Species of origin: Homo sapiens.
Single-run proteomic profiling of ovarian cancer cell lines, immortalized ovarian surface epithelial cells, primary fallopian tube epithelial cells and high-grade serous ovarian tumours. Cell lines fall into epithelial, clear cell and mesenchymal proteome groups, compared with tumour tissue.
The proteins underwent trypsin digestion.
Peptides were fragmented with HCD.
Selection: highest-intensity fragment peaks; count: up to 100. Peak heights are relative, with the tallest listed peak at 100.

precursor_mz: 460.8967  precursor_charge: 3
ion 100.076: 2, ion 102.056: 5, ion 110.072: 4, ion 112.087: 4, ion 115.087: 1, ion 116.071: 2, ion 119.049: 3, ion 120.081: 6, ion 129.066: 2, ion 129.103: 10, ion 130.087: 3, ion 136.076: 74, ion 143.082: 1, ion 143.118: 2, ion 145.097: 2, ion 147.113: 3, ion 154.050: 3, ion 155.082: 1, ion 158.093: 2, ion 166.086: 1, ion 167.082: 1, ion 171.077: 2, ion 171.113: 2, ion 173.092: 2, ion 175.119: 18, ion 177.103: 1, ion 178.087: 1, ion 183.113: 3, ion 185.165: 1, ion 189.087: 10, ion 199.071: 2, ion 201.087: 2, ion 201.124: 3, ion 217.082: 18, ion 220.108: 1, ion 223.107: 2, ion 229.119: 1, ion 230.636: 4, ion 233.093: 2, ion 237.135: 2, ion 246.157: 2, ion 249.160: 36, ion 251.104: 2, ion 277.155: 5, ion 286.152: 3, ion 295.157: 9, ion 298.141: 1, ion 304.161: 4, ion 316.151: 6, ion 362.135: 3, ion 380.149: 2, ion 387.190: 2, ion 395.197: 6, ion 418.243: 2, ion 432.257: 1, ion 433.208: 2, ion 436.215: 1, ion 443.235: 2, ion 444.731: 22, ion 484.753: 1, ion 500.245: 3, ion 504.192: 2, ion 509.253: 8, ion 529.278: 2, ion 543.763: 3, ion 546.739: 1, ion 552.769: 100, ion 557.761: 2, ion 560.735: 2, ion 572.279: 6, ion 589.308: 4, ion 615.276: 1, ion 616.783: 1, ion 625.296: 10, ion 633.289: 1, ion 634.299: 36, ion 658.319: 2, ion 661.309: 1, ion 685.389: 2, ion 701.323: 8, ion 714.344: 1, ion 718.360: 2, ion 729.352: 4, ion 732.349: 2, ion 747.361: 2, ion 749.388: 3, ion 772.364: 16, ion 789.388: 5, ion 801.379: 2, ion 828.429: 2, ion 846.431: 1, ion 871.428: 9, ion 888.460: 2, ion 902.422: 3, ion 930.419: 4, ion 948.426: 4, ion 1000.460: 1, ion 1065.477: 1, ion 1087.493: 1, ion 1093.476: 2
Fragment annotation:
175.12,y(1) +R
304.16,y(2) +E
230.64,y(3)^2 +R
589.31,y(4) +E
295.16,y(4)^2
789.39,y(6) +AE
395.20,y(6)^2
888.46,y(7) +V
444.73,y(7)^2
509.25,y(8)^2 +E
552.77,y(9)^2 +S
634.30,y(10)^2 +Y
277.16,b(2) +LY
158.09,y(1)-NH3
286.15,y(2)-H2O
443.24,y(3)-NH3
572.28,y(4)-NH3
701.32,y(5)-NH3
772.36,y(6)-NH3
871.43,y(7)-NH3
436.22,y(7)-NH3^2
500.25,y(8)-H2O^2
543.76,y(9)-H2O^2
625.30,y(10)-H2O^2
249.16,a(2)
143.12,internal VA-CO
171.11,internal VA
173.09,internal AE-CO
189.09,internal SE-CO
199.07,internal SE-H2O
201.09,internal AE
201.12,internal EV-CO
217.08,internal SE
223.11,internal YS-CO
229.12,internal EV
233.09,internal YS-H2O
251.10,internal YS
298.14,internal SEV-H2O
316.15,internal SEV
362.14,internal YSE-H2O
380.15,internal YSE
387.19,internal SEVA
102.06,imm(E)
112.09,imm(R-NH3)
136.08,imm(Y)
Proposed peptide: LYSEVAEERER - 0.99
Elemental formula: C58H93N17O22 | Monoisotopic mass: 1379.6681 Da | Backbone bonds with an ion: 9 of 10 | Source protein: Centrosomal protein of 131 kDa (CEP131, Q9UPN4) | Residues the ladder does not order: A6-E7